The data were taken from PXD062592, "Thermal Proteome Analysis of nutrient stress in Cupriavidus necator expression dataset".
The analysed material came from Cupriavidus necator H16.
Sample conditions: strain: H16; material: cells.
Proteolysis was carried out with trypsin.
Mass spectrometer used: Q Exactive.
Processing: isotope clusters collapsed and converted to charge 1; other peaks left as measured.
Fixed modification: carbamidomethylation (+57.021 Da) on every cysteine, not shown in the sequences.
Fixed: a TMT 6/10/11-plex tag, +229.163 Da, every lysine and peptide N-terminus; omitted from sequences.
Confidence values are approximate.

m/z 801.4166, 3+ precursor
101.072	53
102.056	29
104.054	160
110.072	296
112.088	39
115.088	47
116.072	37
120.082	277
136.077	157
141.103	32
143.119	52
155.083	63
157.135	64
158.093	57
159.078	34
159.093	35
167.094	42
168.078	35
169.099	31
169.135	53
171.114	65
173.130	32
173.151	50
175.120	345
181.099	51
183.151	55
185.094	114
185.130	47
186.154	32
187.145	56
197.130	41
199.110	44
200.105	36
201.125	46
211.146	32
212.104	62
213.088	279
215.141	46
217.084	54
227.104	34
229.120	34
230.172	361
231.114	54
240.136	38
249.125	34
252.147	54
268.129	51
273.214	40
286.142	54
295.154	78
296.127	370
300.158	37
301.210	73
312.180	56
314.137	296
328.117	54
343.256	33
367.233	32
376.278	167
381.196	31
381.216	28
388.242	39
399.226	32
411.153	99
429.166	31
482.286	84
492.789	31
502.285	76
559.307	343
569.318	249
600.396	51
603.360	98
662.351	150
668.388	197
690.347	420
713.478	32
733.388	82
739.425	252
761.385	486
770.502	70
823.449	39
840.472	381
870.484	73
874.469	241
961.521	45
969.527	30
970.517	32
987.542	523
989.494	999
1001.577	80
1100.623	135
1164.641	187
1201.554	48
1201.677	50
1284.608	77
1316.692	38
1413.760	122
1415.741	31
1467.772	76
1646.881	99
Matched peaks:
ion	m/z
y1	175.120
y2	312.180
y4	482.286
y5	569.318
y6	668.388
y7	739.425
y8	840.472
y9	987.542
y10	1100.623
y11	1201.677
y12	1316.692
y13	1413.760
b1	301.210
b2	388.242
b3	502.285
b4	559.307
b5	690.347
b6	761.385
b7	874.469
b8	989.494
y1-NH3	158.093
y2-NH3	295.154
y8-NH3	823.449
y9-H2O	969.527
y9-NH3	970.517
b11-H2O	1284.608
a1	273.214
a5	662.351
a6	733.388
int. AV-CO	143.119
int. AL-CO	157.135
int. AV	171.114
int. DP-CO	185.094
int. AL	185.130
int. TI-CO	187.145
int. TI-H2O	197.130
int. LD-CO	201.125
int. DP	213.088
int. TI	215.141
int. DT	217.084
int. LD	229.120
int. FT-H2O	231.114
int. FT	249.125
int. PDT-H2O	296.127
int. ALD	300.158
int. PDT	314.137
int. DPD	328.117
int. DPDT	429.166
M immonium	104.054
H immonium	110.072
R-NH3 immonium	112.088
F immonium	120.082
tag ion	230.172
Proposed peptides: {"ASNGMALDPDTIFTAVSGLHR": 0.99}
Molecular formula: C101[13C]4H169N28[15N]O33S | Calculated mass: 2401.2263 Da | Precursor error: +0.7 ppm | Intensity explained: 77% | Source protein: Amidophosphoribosyltransferase (purF, Q0K8I2) | Location: 143-163 | Species: Cupriavidus necator